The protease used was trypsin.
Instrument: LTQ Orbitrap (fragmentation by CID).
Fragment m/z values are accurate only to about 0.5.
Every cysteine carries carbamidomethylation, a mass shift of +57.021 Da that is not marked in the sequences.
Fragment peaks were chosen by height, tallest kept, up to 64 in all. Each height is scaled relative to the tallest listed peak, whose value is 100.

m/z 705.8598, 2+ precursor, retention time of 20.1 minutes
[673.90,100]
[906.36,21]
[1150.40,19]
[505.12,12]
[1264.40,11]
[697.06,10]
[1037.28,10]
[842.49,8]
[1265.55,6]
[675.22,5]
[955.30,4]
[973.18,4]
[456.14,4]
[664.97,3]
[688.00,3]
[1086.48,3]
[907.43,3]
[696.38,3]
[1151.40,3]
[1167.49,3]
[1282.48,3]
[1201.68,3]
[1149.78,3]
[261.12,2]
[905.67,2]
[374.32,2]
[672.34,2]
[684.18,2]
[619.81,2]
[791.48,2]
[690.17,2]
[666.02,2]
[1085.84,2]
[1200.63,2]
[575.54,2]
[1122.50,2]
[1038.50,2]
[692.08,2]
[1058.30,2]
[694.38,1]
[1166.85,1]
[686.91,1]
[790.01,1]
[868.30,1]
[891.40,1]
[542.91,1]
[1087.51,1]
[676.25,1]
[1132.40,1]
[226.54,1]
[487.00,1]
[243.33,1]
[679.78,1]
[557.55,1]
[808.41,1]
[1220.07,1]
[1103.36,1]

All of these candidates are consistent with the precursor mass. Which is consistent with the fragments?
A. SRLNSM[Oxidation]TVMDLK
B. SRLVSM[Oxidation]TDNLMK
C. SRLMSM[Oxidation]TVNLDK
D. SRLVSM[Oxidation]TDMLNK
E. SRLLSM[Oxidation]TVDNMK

It is D, SRLVSM[Oxidation]TDMLNK.

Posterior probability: 99%
Peak labels:
  261.12 y2
  374.32 y3
  505.12 y4
  955.30 y8
  1167.49 y10
  456.14 b4
  791.48 b7
  906.36 b8
  1037.28 b9
  1150.40 b10
  1264.40 b11
  672.34 b6-18
  697.06 precursor-18^2
  907.43 b8+i
  1151.40 b10+i
  1265.55 b11+i